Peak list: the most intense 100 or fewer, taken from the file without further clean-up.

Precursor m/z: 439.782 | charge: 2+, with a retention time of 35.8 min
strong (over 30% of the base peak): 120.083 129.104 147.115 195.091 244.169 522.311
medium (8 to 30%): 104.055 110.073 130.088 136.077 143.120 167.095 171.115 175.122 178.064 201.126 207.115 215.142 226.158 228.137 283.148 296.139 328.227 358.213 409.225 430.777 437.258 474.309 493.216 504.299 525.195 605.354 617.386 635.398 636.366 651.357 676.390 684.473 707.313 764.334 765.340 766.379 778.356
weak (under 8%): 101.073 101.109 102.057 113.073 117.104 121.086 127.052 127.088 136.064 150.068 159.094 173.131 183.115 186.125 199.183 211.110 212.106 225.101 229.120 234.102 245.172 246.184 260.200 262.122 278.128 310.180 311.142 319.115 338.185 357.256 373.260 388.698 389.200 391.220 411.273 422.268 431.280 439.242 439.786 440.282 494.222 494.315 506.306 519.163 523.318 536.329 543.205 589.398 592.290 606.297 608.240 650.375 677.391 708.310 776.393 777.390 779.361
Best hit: GHTLLIPK
Conf.: confident
Elemental formula: C41H71N11O10 | Calculated monoisotopic mass: 877.5385 Da | Share of listed intensity explained: 45% | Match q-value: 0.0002 | Precursor neutral mass: 877.549 Da | Residues whose order the peaks leave open: none
Peaks accounted for:
m/z 101.109: imm K
m/z 110.073: imm H
m/z 129.104: y1-H2O
m/z 130.088: y1-NH3
m/z 147.115: y1
m/z 167.095: a2
m/z 195.091: b2
m/z 226.158: y2-H2O
m/z 244.169: y2
m/z 245.172: y2 M+1
m/z 278.128: b3-H2O
m/z 296.139: b3
m/z 328.227: internal-TLL
m/z 357.256: y3
m/z 409.225: b4
m/z 411.273: y7++
m/z 430.777: prec-H2O++
m/z 431.280: prec-H2O++ M+1
m/z 439.786: prec++
m/z 494.315: a5
m/z 504.299: b5-H2O
m/z 522.311: b5
m/z 523.318: b5 M+1
m/z 617.386: b6-H2O
m/z 635.398: b6
m/z 684.473: y6
Probably co-isolated: HSAC[Carbamidomethyl]SVAMTVVR (3+), giving y1 175.122, b2 225.101, y3 373.260, y4 474.309, b5 543.205, y5 605.354, y6 676.390

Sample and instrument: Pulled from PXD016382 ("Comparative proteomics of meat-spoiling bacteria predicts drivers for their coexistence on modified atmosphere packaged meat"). The proteins had been digested by trypsin. Run on Q Exactive HF-X, fragmented with HCD.